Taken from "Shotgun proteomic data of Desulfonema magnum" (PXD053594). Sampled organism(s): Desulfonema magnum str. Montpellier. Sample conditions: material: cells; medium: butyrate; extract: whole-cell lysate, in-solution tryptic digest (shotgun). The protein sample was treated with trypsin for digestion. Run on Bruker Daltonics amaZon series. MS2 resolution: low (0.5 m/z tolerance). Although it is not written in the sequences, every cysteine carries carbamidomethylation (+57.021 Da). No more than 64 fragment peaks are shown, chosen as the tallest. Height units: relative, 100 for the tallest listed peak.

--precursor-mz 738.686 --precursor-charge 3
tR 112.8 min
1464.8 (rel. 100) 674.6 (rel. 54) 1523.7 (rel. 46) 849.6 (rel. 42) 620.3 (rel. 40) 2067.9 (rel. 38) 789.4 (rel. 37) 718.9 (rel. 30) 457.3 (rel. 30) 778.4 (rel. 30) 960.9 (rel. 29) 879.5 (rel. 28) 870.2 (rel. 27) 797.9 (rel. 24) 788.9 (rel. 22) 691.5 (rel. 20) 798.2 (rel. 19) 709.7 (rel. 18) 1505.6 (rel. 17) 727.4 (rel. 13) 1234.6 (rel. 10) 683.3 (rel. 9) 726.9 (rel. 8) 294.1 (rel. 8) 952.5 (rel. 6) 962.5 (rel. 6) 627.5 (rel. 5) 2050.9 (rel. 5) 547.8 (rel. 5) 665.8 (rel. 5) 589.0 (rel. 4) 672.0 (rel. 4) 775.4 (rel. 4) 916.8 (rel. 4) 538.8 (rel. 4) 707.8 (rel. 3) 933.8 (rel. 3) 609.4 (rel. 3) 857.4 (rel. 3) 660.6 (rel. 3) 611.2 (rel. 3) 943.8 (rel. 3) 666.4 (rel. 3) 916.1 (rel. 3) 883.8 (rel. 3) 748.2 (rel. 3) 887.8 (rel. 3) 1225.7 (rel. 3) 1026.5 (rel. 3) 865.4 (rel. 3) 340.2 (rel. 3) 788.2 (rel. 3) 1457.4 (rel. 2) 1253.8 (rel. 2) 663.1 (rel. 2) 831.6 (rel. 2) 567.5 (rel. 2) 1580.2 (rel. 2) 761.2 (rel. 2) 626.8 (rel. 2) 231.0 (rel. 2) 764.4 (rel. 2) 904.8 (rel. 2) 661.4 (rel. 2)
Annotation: 674.6 = b12-H2O++, 1523.7 = b14+, 849.6 = y7+, 620.3 = y4+, 2067.9 = b18+, 718.9 = b13++, 457.3 = y3+, 778.4 = y6+, 960.9 = b17++, 879.5 = b16++, 797.9 = b15++, 788.9 = b15-H2O++, 691.5 = y5+, 709.7 = b13-H2O++, 1234.6 = b11-H2O+, 683.3 = b12++, 962.5 = y8+, 547.8 = b9++, 538.8 = b9-H2O++, 611.2 = y11++, 865.4 = y15++, 567.5 = b10-H2O++, 626.8 = b11++
Best candidate: HAIYYDTETGTLASAYYFK - 0.99
PTMs: none
Calculated mass: 2213.0317 Da
Matched intensity: 60%
Bonds covered: 11 of 18
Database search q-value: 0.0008
Organism: Desulfonema magnum
Observed mass: 2213.036 Da
Order taken from the database: H1-Y4, Y5-E8, G10-T11